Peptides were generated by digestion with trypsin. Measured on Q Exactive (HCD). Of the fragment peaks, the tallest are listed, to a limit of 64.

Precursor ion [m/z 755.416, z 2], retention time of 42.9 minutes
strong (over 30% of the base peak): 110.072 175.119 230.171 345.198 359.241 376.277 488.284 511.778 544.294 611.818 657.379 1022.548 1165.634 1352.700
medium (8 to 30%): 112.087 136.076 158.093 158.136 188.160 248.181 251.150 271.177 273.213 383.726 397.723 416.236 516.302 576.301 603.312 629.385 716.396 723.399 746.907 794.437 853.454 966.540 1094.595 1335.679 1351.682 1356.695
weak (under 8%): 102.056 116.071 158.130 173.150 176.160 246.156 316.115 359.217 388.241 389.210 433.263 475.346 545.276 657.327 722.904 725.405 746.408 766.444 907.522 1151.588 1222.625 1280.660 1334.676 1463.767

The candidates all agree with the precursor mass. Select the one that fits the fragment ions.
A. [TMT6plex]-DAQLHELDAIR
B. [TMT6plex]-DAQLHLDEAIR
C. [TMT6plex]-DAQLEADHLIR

Best fit: B
Matched ions (b and y): 17 for A, 22 for B and 11 for C.

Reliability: 99%
Peaks accounted for:
175.119,y1
359.241,y3
488.284,y4
603.312,y5
716.396,y6
853.454,y7
966.540,y8
1094.595,y9
1165.634,y10
345.198,b1
416.236,b2
544.294,b3
657.379,b4
794.437,b5
397.723,b5^2
907.522,b6
1022.548,b7
511.778,b7^2
1151.588,b8
576.301,b8^2
1222.625,b9
611.818,b9^2
158.093,y1-NH3
271.177,y2-NH3
389.210,b5-NH3^2
388.241,a2
516.302,a3
629.385,a4
766.444,a5
746.408,parent-H2O^2
746.907,parent-NH3^2
251.150,internal-LH
316.115,internal-DEA
102.056,E immonium
110.072,H immonium
112.087,R-NH3 immonium
230.171,whole tag